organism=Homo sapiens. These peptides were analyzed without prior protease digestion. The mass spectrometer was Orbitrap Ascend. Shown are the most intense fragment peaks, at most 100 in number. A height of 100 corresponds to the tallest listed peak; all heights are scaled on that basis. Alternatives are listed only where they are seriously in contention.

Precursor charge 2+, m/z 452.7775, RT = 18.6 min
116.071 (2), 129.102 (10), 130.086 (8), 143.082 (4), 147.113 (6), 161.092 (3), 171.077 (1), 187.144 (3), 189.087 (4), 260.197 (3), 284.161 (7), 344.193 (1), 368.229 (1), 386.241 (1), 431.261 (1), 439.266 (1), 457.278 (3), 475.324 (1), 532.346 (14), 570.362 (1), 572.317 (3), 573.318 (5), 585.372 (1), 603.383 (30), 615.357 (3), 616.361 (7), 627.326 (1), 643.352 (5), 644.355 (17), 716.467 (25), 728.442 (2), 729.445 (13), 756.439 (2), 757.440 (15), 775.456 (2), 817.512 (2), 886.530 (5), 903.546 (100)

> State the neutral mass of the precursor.
From (m/z − 1.00728) × 2 we get 903.540 Da.

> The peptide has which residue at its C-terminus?
Lysine, written K.

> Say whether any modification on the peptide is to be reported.
Negative.

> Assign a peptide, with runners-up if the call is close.
STIAGSKLK (confidence 99%)

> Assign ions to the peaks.
603.383 (y6), 716.467 (y7), 532.346 (y5), 129.102 (y1-H2O), 130.086 (y1-NH3), 284.161 (b3-H2O), 147.113 (y1), 189.087 (b2), 161.092 (a2), 260.197 (y2), 817.512 (y8), 171.077 (b2-H2O), 475.324 (y4), 585.372 (y6-H2O), 344.193 (int(AGSK)), 386.241 (int(GSKL))

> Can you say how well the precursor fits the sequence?
Calculation gives m/z 452.7767, hence an error of +1.7 ppm.

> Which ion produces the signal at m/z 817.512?
The identity of the m/z 817.512 peak is y8: the last 8 residues (TIAGSKLK), charge 1+.

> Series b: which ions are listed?
b2.